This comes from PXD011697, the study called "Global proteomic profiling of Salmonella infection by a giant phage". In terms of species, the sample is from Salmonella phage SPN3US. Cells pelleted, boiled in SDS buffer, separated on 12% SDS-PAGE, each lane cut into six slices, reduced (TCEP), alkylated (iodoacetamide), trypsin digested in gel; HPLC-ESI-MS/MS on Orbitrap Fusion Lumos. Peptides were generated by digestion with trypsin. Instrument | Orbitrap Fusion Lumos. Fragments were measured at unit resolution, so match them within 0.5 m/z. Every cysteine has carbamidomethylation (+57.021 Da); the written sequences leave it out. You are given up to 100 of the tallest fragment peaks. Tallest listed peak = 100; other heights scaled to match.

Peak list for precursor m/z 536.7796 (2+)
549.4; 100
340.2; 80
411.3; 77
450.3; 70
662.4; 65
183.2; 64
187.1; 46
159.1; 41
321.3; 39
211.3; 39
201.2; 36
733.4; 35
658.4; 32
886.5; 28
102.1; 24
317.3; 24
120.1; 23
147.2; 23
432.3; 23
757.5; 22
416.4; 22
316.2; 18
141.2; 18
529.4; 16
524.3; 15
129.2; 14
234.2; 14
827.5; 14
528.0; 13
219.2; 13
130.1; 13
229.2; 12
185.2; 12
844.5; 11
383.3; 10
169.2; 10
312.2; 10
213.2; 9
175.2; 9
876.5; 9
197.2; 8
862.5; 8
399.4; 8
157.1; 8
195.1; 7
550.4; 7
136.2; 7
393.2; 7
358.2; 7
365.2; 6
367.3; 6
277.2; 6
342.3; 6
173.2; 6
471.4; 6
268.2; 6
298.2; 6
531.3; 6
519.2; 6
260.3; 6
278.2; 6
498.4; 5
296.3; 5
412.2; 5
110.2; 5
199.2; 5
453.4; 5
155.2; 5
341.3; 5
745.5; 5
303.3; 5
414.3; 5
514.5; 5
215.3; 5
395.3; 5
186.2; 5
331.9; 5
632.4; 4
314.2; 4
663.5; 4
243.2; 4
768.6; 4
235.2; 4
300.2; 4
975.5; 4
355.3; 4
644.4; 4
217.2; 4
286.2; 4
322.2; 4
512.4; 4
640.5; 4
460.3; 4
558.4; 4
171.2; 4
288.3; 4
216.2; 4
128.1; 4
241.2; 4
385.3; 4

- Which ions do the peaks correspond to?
  y1-H2O+ at 129.2, y1+ at 147.2, a2+ at 183.2, b2+ at 211.3, y2-NH3+ at 217.2, y2+ at 234.2, y3-H2O+ at 303.3, a3+ at 312.2, y3+ at 321.3, b3+ at 340.2, y7++ at 367.3, a4+ at 383.3, b4-H2O+ at 393.2, b4+ at 411.3, b4+ isotope at 412.2, y4+ at 450.3, b5+ at 524.3, p-H2O++ at 528.0, y5-H2O+ at 531.3, y5+ at 549.4, y5+ isotope at 550.4, y6-H2O+ at 644.4, y6+ at 662.4, y6+ isotope at 663.5, y7+ at 733.4, y8-H2O+ at 844.5, y8+ at 862.5

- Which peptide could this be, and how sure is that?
  - (-17.03)-QVEALVESSK - 99%

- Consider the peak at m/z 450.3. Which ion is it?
  What appears at m/z 450.3 is y4+, namely the last 4 residues (ESSK), charge 1+.

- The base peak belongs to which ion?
  For m/z 549.4, the assignment is y5+: the last 5 residues (VESSK), charge 1+.

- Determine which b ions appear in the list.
  b2, b3, b4 and b5.